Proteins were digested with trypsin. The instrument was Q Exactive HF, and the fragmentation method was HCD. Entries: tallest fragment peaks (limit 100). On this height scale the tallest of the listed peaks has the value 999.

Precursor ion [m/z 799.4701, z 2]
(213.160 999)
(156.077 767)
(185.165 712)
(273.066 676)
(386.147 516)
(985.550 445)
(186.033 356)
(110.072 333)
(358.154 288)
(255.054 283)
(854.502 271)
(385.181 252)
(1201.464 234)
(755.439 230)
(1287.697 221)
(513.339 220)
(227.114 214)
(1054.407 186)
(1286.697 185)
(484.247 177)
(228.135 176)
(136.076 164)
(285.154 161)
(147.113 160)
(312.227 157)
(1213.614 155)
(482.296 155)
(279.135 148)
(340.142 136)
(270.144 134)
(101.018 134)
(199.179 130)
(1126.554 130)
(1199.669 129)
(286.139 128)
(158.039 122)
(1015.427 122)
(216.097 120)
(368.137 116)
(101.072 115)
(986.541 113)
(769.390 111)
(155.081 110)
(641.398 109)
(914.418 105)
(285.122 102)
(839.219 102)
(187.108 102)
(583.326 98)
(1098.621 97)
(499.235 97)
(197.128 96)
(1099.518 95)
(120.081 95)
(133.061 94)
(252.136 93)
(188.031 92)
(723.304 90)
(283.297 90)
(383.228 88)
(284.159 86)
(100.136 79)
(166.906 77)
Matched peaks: 147.113 is y(1)+ +K; 513.339 is y(5)+; 641.398 is y(6)+ +Q; 755.439 is y(7)+ +N; 854.502 is y(8)+ +V; 985.550 is y(9)+ +M; 1098.621 is y(10)+ +I; 1199.669 is y(11)+ +T; 1286.697 is y(12)+ +S; 213.160 is b(2)+ +LV; 312.227 is b(3)+ +V; 482.296 is b(5)-H2O+; 185.165 is a(2)+; 101.072 is imm(Q); 1287.697 is y(12)+ M+1
Top hit: LVVSTIMVNQGPVLK
ID confidence: 0.99
Mods: none
Molecular formula: C72H128N18O20S
Precursor error: -1.0 ppm
Matched intensity: 33%
Neutral mass: 1596.926 Da